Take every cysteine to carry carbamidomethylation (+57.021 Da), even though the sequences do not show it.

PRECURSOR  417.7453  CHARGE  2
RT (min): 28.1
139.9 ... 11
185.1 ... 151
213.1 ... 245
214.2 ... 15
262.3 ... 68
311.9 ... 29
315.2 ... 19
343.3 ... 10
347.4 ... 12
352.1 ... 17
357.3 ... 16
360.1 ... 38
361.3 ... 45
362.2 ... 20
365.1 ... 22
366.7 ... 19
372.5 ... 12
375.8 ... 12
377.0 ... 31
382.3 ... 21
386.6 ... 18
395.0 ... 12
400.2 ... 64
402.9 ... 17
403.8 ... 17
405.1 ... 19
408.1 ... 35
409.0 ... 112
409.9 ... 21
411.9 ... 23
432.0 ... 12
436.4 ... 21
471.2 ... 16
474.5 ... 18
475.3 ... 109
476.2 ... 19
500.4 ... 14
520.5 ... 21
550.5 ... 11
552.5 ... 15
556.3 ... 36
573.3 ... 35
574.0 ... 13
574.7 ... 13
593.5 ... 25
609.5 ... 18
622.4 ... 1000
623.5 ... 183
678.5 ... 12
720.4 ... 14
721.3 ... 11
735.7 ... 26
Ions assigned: [(262.3, "y2 +SR"), (361.3, "y3 +V"), (475.3, "y4 +N"), (622.4, "y5 +F"), (311.9, "y5++"), (213.1, "b2 +VL"), (573.3, "b5 +FNV"), (556.3, "b5-NH3"), (185.1, "a2"), (409.0, "p-H2O++"), (476.2, "y4 iso1"), (623.5, "y5 iso1")]
Putative IDs:
  VLFNVSR (prob. 99%)
Mods: none; Chemical formula: C38H63N11O10; Error: +0.1 ppm; Share of listed intensity explained: 73%; Bond coverage: 4 of 6; Precursor neutral mass: 833.476 Da; Order not shown by the fragments: V1-L2, S6-R7

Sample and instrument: Sample conditions: organism: Glycine max (soybean). Protein cleavage by trypsin. Source instrument: LTQ Orbitrap. Fragment masses are of low resolution, good to about 0.5 m/z.